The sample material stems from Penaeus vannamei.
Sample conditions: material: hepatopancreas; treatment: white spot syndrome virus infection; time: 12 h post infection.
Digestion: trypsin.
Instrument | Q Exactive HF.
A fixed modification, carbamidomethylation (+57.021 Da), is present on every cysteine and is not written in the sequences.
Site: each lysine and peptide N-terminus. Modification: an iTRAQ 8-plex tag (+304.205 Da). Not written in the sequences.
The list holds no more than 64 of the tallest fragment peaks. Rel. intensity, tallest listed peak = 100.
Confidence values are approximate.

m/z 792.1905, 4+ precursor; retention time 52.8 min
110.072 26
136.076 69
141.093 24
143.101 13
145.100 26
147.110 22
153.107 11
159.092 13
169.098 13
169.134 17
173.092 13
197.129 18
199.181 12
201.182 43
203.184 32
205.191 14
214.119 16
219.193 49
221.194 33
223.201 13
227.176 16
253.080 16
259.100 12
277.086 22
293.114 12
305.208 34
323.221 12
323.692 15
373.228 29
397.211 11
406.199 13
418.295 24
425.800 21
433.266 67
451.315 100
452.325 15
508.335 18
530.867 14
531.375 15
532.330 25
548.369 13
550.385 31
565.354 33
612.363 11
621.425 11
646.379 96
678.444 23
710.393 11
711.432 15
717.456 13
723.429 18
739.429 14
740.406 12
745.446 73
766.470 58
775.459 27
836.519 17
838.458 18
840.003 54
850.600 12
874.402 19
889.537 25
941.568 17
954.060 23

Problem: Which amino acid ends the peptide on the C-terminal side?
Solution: Lysine, symbol K.

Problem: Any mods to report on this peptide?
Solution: Modified: yes (oxidation on M12).

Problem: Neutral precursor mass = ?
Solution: The neutral mass is 3164.733 Da, from (m/z − 1.00728) × 4.

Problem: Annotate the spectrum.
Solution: 451.315 is y1, 766.470 is b8²⁺, 840.003 is b9²⁺, 550.385 is y2, 889.537 is b10²⁺, 678.444 is y4, 954.060 is b11²⁺, 425.800 is b2²⁺, 836.519 is y6, 530.867 is b4²⁺, 850.600 is b2, 621.425 is y3

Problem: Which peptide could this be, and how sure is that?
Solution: KLPILQDDFVEM[Oxidation]EFGTGAVK
Probability: 98%